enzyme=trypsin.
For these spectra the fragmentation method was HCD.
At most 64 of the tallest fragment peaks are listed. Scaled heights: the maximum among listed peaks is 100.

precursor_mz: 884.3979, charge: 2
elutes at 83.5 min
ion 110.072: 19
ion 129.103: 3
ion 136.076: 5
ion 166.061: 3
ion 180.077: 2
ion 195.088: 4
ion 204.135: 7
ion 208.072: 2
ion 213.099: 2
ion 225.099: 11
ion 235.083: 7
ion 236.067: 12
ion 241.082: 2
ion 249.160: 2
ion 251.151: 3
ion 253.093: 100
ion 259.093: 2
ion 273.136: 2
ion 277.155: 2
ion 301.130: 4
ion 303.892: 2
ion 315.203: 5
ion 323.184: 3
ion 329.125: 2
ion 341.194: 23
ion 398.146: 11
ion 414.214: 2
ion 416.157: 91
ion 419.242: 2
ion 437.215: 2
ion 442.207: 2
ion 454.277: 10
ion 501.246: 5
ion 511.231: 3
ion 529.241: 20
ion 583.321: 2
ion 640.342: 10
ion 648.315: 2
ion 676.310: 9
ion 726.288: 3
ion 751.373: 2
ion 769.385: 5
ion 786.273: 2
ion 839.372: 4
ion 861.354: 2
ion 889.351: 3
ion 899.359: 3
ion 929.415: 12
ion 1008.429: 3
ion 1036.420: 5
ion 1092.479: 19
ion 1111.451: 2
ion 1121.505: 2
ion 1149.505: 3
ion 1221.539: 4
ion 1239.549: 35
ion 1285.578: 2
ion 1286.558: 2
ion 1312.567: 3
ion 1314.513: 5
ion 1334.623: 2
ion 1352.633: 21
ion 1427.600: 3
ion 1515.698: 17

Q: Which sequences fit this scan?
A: DHYIFYC[+57.0215]EGELHGK (almost certain)

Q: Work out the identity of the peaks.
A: Imm-H at 110.072, y1-H2O at 129.103, Imm-Y at 136.076, internal HG at 195.088, y2 at 204.135, a2 at 225.099, b2-H2O at 235.083, internal YI-CO at 249.160, internal LH at 251.151, b2 at 253.093, internal HY-CO at 273.136, internal YI at 277.155, internal HY at 301.130, y3-H2O at 323.184, y3 at 341.194, b3-H2O at 398.146, internal HYI at 414.214, b3 at 416.157, internal GELH at 437.215, y4 at 454.277, a4 at 501.246, b4-H2O at 511.231, b4 at 529.241, y5 at 583.321, y6 at 640.342, a5 at 648.315, b5 at 676.310, y7-H2O at 751.373, y7 at 769.385, b6 at 839.372, y8 at 929.415, y9 at 1092.479, y10-H2O at 1221.539, y10 at 1239.549, b10 at 1314.513, y11-H2O at 1334.623, y11 at 1352.633, b11 at 1427.600, y12 at 1515.698

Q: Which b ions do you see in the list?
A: b2, b3, b4, b5, b6, b10 and b11.